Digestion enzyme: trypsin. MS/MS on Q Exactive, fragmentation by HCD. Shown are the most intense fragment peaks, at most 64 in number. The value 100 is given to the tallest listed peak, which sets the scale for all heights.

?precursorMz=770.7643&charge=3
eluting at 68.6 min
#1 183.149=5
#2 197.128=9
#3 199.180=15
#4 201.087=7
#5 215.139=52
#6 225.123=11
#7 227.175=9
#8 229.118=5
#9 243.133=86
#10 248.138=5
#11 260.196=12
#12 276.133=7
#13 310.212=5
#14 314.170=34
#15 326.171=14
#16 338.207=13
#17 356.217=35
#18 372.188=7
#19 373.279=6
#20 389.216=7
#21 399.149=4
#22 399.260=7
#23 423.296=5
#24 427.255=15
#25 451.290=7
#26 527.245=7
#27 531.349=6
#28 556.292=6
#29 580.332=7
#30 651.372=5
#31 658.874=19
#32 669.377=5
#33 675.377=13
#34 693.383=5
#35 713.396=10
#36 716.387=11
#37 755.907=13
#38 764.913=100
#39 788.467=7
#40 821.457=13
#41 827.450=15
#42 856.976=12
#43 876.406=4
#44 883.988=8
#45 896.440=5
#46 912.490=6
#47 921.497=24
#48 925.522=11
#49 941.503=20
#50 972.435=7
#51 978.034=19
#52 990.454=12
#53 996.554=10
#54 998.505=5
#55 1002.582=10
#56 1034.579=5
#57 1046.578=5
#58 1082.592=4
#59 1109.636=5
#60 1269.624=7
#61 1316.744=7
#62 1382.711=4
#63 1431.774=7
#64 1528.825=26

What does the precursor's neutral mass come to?
The expression (m/z − 1.00728) × 3 evaluates to 2309.271 Da.

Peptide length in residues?
Peptide length = 21 residues.

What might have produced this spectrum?
ELIIEALPN[+0.9840]GEKTEQISALLK
Confidence: almost certain, 99%

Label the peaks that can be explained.
199.18,internal LI-CO
201.09,internal EA
215.14,a2
225.12,b2-H2O
227.18,internal LI
243.13,b2
260.20,y2
314.17,internal IEA
326.17,internal LPN[+0.9840]
338.21,b3-H2O
356.22,b3
373.28,y3
399.15,internal PN[+0.9840]GE
427.26,internal IIEA
451.29,b4-H2O
527.25,internal PN[+0.9840]GEK
531.35,y5
580.33,b5-H2O
651.37,b6-H2O
658.87,y12++
669.38,b6
716.39,y13++
755.91,y14-H2O++
764.91,y14++
821.46,y15++
856.98,y16++
912.49,y17-H2O++
921.50,y17++
978.03,y18++
1002.58,y9
1034.58,y19++
1082.59,b20++
1316.74,y12
1431.77,y13
1528.83,y14

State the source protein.
N-terminal acetyltransferase B complex subunit MDM20 (MDM20, Q12387), residues 625 to 645.